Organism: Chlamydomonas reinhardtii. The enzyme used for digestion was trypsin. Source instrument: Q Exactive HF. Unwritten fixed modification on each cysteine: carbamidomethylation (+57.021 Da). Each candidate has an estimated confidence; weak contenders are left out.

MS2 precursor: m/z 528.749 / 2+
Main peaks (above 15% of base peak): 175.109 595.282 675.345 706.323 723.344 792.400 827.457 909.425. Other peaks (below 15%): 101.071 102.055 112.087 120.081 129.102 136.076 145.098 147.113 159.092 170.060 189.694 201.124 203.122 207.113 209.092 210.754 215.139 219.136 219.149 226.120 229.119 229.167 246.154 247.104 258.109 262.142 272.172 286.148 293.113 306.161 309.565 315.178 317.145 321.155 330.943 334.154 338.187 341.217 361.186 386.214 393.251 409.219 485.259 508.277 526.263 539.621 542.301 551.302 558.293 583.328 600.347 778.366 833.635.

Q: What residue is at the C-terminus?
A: Arginine (R).

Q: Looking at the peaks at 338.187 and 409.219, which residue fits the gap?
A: The observed gap, 71.032, agrees with the residue mass of alanine (A), 71.037.

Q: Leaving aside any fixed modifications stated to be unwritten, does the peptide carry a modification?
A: No reportable modification.

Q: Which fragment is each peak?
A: 338.187 is y2 | 409.219 is y3 | 595.282 is y5 | 723.344 is y6 | 909.425 is y7 | 334.154 is b2 | 321.155 is y2-NH3 | 706.323 is y6-NH3 | 306.161 is a2 | 258.109 is int. GEA | 101.071 is immonium Q | 102.055 is immonium E | 112.087 is immonium R-NH3 | 120.081 is immonium F | 136.076 is immonium Y | 159.092 is immonium W

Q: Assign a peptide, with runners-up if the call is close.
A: FWQGEAYR
Estimated confidence: near certain

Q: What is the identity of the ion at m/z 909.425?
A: Ion: y7. m/z: 909.425. Corresponds to the last 7 residues (WQGEAYR), charge 1+.

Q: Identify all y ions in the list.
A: y2, y3, y5, y6 and y7.

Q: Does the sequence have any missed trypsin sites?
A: Count: 0.

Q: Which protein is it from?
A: Chalcone-flavonone isomerase family protein (CHLRE_12g517100v5, A0A2K3D3T8), residues 60 to 67.